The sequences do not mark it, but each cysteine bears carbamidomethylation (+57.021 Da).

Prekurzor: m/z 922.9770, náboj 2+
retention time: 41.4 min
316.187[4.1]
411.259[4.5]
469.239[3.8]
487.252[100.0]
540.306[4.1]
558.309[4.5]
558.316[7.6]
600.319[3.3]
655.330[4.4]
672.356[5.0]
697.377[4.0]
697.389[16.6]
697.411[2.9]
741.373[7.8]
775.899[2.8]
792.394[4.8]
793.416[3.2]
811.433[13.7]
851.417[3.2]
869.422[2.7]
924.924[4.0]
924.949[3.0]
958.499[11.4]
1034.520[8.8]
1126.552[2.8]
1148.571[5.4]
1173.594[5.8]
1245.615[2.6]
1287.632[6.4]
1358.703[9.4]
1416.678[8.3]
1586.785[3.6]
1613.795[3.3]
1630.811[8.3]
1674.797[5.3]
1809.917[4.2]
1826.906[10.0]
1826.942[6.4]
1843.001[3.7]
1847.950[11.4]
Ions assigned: 487.252 is y4+, 697.389 is y6+ +PI, 811.433 is y7+ +N, 958.499 is y8+ +F, 1173.594 is y10+ +SQ, 1287.632 is y11+ +N, 1416.678 is y12+ +E, 1630.811 is y14+ +TI, 316.187 is b3+ +TLT, 558.316 is b5+ +IE, 672.356 is b6+ +N, 1034.520 is b9+ +SQF, 1148.571 is b10+ +N, 1245.615 is b11+ +P, 1358.703 is b12+ +I, 469.239 is y4-H2O+, 793.416 is y7-H2O+, 1613.795 is y14-NH3+, 411.259 is b4-H2O+, 540.306 is b5-H2O+, 655.330 is b6-NH3+, 741.373 is b7-H2O+
Peptide candidates:
* TLTIENSQFNPIPQDK (confidence 99%)
Molecular formula: C81H129N21O28
Matched intensity: 75%
Backbone bonds with an ion: 10 of 15
Protein match: Cyanophycinase (D1631_11810, A0A3M7TK37)
Location: 280-295
Organism: Chryseobacterium nematophagum
Precursor neutral mass: 1843.939 Da
Residues the ladder does not order: T1-L2, S7-Q8, P13-K16

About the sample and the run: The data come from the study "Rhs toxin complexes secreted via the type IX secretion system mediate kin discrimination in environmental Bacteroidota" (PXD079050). The material is from Chryseobacterium nematophagum. Recorded for this sample: material: culture supernatant (secreted proteins); genotype: wild type; time: overnight culture; extract: TCA precipitation. The protease used was trypsin. Analysis was carried out on timsTOF HT.